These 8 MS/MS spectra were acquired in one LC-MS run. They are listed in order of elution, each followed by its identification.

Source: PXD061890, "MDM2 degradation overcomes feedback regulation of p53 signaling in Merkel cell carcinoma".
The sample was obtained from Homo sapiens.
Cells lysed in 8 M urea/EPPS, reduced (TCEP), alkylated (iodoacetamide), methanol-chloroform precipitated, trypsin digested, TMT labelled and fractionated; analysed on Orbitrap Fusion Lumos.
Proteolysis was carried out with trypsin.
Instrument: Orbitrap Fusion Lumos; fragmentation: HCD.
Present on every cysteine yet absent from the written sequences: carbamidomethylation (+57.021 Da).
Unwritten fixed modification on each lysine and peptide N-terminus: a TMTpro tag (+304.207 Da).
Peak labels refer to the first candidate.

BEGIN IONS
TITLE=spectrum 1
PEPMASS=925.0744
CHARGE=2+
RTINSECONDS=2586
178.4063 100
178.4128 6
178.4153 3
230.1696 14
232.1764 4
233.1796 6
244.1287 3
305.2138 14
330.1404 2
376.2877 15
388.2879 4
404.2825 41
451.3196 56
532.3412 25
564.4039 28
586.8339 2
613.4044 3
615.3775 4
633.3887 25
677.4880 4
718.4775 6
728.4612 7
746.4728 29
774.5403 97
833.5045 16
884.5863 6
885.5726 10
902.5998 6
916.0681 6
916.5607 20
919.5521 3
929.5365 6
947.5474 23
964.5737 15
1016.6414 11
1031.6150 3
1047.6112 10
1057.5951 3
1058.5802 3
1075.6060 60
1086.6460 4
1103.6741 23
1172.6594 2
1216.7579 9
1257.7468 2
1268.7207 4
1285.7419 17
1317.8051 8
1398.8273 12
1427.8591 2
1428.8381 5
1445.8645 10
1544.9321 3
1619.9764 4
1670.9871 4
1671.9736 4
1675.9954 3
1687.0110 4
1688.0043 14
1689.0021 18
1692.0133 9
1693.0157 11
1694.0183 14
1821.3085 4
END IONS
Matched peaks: 451.3196 = y1 +K; 564.4039 = y2 +L; 677.4880 = y3 +L; 774.5403 = y4 +P; 902.5998 = y5 +Q; 1016.6414 = y6 +N; 1103.6741 = y7 +S; 1216.7579 = y8 +L; 1317.8051 = y9 +T; 1445.8645 = y10 +Q; 404.2825 = b1 +V; 532.3412 = b2 +Q; 633.3887 = b3 +T; 746.4728 = b4 +L; 833.5045 = b5 +S; 947.5474 = b6 +N; 1075.6060 = b7 +Q; 1172.6594 = b8 +P; 1285.7419 = b9 +L; 1398.8273 = b10 +L; 885.5726 = y5-NH3; 1086.6460 = y7-NH3; 1427.8591 = y10-H2O; 1428.8381 = y10-NH3; 615.3775 = b3-H2O; 728.4612 = b4-H2O; 929.5365 = b6-H2O; 1057.5951 = b7-H2O; 1058.5802 = b7-NH3; 1268.7207 = b9-NH3; 376.2877 = a1; 718.4775 = a4; 919.5521 = a6; 1047.6112 = a7; 1257.7468 = a9; 916.0681 = precursor-H2O++; 916.5607 = precursor-NH3++; 330.1404 = int(SNQ); 305.2138 = tag ion
Best hit: VQTLSNQPLLK
Chance of being right: 99%
Also possible: -

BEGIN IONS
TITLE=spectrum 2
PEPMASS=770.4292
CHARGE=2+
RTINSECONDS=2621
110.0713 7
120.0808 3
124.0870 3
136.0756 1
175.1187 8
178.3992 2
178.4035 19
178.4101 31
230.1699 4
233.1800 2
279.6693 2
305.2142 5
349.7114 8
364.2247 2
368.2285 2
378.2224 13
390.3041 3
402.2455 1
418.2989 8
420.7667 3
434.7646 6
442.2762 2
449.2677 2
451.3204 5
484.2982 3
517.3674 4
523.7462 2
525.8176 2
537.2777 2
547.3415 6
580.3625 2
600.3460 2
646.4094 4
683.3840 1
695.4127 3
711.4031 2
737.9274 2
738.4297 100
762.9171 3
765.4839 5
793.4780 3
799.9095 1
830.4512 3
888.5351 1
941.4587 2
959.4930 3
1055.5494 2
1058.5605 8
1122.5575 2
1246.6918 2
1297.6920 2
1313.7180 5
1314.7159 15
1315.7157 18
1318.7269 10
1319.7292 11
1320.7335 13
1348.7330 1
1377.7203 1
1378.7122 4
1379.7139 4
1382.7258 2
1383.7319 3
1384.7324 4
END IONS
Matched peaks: 175.1187 = y1 +R; 442.2762 = y4 +GPI; 600.3460 = y6 +AS; 1122.5575 = y10; 418.2989 = b1 +L; 517.3674 = b2 +V; 646.4094 = b3 +E; 793.4780 = b4 +F; 368.2285 = y3-NH3; 683.3840 = y7-CH4SO; 830.4512 = y8-CH4SO; 959.4930 = y9-CH4SO; 1058.5605 = y10-CH4SO; 390.3041 = a1; 765.4839 = a4; 738.4297 = precursor-CH4SO++; 120.0808 = F immonium; 305.2142 = tag ion
Best hit: LVEFM(+15.99)ASGPIR
Chance of being right: 90%
Also possible: -

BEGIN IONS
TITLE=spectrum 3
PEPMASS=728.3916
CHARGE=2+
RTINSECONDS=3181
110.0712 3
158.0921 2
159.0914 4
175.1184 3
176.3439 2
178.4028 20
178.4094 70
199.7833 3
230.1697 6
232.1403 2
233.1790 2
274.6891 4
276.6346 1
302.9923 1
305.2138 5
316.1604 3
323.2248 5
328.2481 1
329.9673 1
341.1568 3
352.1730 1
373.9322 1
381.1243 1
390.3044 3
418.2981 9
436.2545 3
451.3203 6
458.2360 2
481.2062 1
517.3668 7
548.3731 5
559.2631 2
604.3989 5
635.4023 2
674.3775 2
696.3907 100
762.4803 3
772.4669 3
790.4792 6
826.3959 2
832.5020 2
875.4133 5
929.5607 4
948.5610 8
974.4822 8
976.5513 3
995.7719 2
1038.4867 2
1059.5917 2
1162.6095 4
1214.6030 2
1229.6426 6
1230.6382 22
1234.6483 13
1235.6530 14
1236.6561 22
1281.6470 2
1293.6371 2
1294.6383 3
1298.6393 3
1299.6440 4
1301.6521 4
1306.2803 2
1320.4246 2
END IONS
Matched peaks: 175.1184 = y1 +R; 232.1403 = y2 +G; 1038.4867 = y8; 418.2981 = b1 +I; 517.3668 = b2 +V; 604.3989 = b3 +S; 790.4792 = b4 +W; 976.5513 = b5 +W; 1281.6470 = b8 +M(+15.99)TG; 158.0921 = y1-NH3; 316.1604 = y3-NH3; 875.4133 = y7-CH4SO; 974.4822 = y8-CH4SO; 772.4669 = b4-H2O; 1059.5917 = b6-CH4SO; 390.3044 = a1; 762.4803 = a4; 948.5610 = a5; 696.3907 = precursor-CH4SO++; 159.0914 = W immonium; 305.2138 = tag ion
Best hit: IVSWWM(+15.99)TGR
Chance of being right: 90%
Also possible: -

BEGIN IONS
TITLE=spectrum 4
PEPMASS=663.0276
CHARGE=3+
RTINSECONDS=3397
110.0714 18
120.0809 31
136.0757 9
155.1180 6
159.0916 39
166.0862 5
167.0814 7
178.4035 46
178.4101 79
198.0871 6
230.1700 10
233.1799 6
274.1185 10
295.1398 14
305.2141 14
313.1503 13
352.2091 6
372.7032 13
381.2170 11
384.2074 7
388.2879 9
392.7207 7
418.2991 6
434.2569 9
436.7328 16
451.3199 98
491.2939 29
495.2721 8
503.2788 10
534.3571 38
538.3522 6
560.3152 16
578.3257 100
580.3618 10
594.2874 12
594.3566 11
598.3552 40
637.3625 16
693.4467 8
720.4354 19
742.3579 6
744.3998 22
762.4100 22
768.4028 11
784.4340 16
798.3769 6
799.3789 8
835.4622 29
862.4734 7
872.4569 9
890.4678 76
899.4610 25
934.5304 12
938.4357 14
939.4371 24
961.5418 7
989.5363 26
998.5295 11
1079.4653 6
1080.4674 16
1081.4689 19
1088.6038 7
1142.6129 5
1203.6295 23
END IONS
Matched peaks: 451.3199 = y1 +K; 598.3552 = y2 +M(+15.99); 784.4340 = y3 +W; 392.7207 = y3++; 899.4610 = y4 +D; 998.5295 = y5 +V; 491.2939 = b1 +W; 578.3257 = b2 +S; 762.4100 = b4 +PS; 890.4678 = b5 +Q; 989.5363 = b6 +V; 1088.6038 = b7 +V; 1203.6295 = b8 +D; 534.3571 = y2-CH4SO; 720.4354 = y3-CH4SO; 384.2074 = y3-NH3++; 835.4622 = y4-CH4SO; 934.5304 = y5-CH4SO; 560.3152 = b2-H2O; 744.3998 = b4-H2O; 872.4569 = b5-H2O; 862.4734 = a5; 961.5418 = a6; 295.1398 = int(PSQ-H2O); 313.1503 = int(PSQ); 159.0916 = W immonium; 305.2141 = tag ion
Best hit: WSPSQVVDWM(+15.99)K
Chance of being right: 99%
Also possible: -

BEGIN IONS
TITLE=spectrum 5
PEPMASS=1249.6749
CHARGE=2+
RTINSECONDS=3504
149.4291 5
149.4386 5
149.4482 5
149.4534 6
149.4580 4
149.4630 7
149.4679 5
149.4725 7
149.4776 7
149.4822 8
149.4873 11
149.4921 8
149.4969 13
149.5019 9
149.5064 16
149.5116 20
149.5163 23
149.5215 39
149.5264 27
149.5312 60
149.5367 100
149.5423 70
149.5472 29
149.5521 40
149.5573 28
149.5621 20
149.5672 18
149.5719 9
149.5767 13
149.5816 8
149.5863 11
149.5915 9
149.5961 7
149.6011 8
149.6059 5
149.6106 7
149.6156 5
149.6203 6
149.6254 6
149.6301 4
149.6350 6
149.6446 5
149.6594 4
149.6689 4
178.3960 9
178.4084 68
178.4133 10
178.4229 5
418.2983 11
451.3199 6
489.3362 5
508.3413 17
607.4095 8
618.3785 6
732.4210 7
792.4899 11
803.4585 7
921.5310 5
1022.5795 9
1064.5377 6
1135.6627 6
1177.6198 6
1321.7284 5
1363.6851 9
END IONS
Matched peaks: 451.3199 = y1 +K; 508.3413 = y2 +G; 607.4095 = y3 +V; 792.4899 = y5 +GQ; 921.5310 = y6 +E; 1022.5795 = y7 +T; 1135.6627 = y8 +L; 1321.7284 = y10 +AD; 418.2983 = b1 +L; 489.3362 = b2 +A; 618.3785 = b3 +E; 732.4210 = b4 +N; 803.4585 = b5 +A; 1064.5377 = b7 +CT; 1177.6198 = b8 +L; 1363.6851 = b10 +AD
Best hit: LAENACTLADLTEGQVGK
Chance of being right: 90%
Also possible: -

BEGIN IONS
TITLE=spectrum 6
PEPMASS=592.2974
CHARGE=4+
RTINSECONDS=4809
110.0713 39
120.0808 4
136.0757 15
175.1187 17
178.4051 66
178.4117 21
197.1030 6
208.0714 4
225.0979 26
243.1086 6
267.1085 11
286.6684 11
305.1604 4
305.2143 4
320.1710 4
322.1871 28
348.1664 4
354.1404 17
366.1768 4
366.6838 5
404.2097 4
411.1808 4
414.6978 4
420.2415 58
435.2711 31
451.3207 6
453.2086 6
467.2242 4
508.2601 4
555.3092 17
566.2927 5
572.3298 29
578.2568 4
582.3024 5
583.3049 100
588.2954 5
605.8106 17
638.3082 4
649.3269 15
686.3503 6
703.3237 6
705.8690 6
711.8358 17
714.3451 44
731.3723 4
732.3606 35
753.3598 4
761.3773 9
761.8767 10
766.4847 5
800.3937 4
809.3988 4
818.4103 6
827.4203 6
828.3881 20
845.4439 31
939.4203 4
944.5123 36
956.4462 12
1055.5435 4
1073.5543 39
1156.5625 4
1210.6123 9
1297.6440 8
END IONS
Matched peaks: 175.1187 = y1 +R; 322.1871 = y2 +F; 435.2711 = y3 +I; 572.3298 = y4 +H; 286.6684 = y4++; 732.3606 = y5 +C; 366.6838 = y5++; 845.4439 = y6 +L; 944.5123 = y7 +V; 1073.5543 = y8 +E; 1210.6123 = y9 +H; 605.8106 = y9++; 404.2097 = y9+++; 1297.6440 = y10 +S; 649.3269 = y10++; 705.8690 = y11++ +L; 420.2415 = b1 +D; 583.3049 = b2 +Y; 714.3451 = b3 +M; 828.3881 = b4 +N; 956.4462 = b5 +Q; 1156.5625 = b7 +LS; 711.8358 = b9++ +HE; 305.1604 = y2-NH3; 1055.5435 = y8-H2O; 818.4103 = y13-NH3++; 939.4203 = b5-NH3; 638.3082 = b8-H2O++; 703.3237 = b9-NH3++; 809.3988 = b11-NH3++; 555.3092 = a2; 686.3503 = a3; 800.3937 = a4; 197.1030 = int(SH-CO); 225.0979 = int(SH); 243.1086 = int(NQ); 267.1085 = int(HE); 348.1664 = int(HEV-H2O); 354.1404 = int(SHE); 366.1768 = int(HEV); 411.1808 = int(LCH); 453.2086 = int(SHEV); 467.2242 = int(LSHE); 110.0713 = H immonium; 120.0808 = F immonium; 136.0757 = Y immonium; 305.2143 = tag ion
Best hit: DYMNQLSHEVLCHIFR
Chance of being right: 99%
Also possible: -

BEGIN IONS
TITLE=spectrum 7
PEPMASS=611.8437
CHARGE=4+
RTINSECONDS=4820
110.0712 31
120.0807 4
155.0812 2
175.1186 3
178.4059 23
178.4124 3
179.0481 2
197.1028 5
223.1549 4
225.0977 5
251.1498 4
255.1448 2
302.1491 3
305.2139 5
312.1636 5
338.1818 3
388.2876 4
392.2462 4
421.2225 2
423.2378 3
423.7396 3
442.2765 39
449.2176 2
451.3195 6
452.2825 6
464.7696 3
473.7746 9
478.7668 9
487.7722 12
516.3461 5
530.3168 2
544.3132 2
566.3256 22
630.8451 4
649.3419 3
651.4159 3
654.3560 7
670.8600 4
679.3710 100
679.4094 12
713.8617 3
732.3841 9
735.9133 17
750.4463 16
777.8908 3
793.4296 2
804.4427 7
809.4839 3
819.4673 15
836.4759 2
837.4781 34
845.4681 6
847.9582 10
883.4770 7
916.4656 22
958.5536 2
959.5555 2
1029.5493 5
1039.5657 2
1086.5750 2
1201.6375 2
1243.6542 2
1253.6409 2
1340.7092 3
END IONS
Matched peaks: 175.1186 = y1 +R; 442.2765 = y4 +LGP; 654.3560 = y6 +PD; 630.8451 = y11++; 679.3710 = y12++ +P; 735.9133 = y13++ +L; 804.4427 = y14++ +H; 847.9582 = y15++ +S; 883.4770 = y16++ +A; 452.2825 = b1 +F; 566.3256 = b2 +N; 679.4094 = b3 +L; 750.4463 = b4 +A; 837.4781 = b5 +S; 487.7722 = b6++ +H; 544.3132 = b7++ +L; 255.1448 = y2-NH3; 312.1636 = y3-NH3; 793.4296 = y7-NH3; 1039.5657 = y9-NH3; 1243.6542 = y11-NH3; 1340.7092 = y12-NH3; 670.8600 = y12-NH3++; 819.4673 = b5-H2O; 478.7668 = b6-H2O++; 651.4159 = a3; 809.4839 = a5; 155.0812 = int(PG); 197.1028 = int(SH-CO); 223.1549 = int(HL-CO); 225.0977 = int(SH); 251.1498 = int(HL); 302.1491 = int(PGF); 338.1818 = int(SHL); 449.2176 = int(PGFF); 110.0712 = H immonium; 120.0807 = F immonium; 305.2139 = tag ion
Best hit: FNLASHLPGFFVRPDLGPR
Chance of being right: 99%
Also possible: -

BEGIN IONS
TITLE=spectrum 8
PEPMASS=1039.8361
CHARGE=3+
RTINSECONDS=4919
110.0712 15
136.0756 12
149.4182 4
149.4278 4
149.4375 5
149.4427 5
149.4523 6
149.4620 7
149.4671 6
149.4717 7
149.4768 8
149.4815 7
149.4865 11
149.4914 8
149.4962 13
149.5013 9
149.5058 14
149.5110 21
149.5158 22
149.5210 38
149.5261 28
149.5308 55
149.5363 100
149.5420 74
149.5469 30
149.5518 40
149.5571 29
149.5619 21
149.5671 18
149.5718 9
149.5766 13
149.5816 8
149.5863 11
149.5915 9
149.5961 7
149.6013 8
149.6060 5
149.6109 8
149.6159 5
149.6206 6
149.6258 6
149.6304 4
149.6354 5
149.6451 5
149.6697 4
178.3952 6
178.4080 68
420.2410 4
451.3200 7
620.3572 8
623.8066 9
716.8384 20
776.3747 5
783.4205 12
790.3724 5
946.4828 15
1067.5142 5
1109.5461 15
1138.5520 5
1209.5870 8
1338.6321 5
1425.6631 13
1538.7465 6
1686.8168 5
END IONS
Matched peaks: 1067.5142 = y8; 1138.5520 = y9 +A; 1209.5870 = y10 +A; 1338.6321 = y11 +E; 1425.6631 = y12 +S; 1538.7465 = y13 +L; 620.3572 = b3 +LSD; 783.4205 = b4 +Y; 946.4828 = b5 +Y; 1109.5461 = b6 +Y; 623.8066 = b7++ +H; 716.8384 = b9++ +AD; 790.3724 = b10++ +F; 110.0712 = H immonium; 136.0756 = Y immonium
Best hit: LSDYYYHADFLSEAALEENPYFR
Chance of being right: 99%
Also possible: -